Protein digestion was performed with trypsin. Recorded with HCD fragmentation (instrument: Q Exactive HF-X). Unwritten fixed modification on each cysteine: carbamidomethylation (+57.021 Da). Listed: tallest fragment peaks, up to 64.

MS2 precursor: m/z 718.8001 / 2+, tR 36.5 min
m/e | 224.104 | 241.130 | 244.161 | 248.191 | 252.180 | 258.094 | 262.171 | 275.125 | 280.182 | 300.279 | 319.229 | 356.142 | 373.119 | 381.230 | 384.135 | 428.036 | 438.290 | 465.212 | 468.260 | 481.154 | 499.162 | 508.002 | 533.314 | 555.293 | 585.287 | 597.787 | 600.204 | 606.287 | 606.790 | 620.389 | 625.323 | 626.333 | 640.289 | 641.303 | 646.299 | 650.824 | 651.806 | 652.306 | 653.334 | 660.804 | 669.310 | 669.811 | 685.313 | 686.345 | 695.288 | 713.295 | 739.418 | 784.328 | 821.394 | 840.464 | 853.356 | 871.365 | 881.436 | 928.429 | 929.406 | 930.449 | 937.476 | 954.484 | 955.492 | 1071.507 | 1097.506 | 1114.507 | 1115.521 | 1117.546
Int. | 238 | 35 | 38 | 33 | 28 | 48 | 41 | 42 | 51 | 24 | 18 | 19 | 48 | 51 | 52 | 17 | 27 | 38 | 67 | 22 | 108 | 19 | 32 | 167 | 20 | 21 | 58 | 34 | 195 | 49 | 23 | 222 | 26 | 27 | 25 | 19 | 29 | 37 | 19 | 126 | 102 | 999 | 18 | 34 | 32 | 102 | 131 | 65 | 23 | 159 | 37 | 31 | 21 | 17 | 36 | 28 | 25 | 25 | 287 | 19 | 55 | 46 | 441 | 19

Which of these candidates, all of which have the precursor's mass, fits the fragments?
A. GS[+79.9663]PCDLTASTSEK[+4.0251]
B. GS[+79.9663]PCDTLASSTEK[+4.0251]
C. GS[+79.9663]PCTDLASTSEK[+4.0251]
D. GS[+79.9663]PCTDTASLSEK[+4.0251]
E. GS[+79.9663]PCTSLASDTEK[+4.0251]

Best fit: B

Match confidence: confident, 99%
Explained peaks:
280.182: y2
381.230: y3
468.260: y4
555.293: y5
626.333: y6
739.418: y7
840.464: y8
955.492: y9
1115.521: y10
606.790: y11^2+
262.171: y2-H2O
937.476: y9-H2O
1097.506: y10-H2O
597.787: y11-H2O^2+
641.303: y12-H3PO4^2+
224.104: b3-H3PO4
384.135: b4-H3PO4
499.162: b5-H3PO4
600.204: b6-H3PO4
713.295: b7-H3PO4
784.328: b8-H3PO4
871.365: b9-H3PO4
669.811: parent-H3PO4^2+
373.119: internal-PCD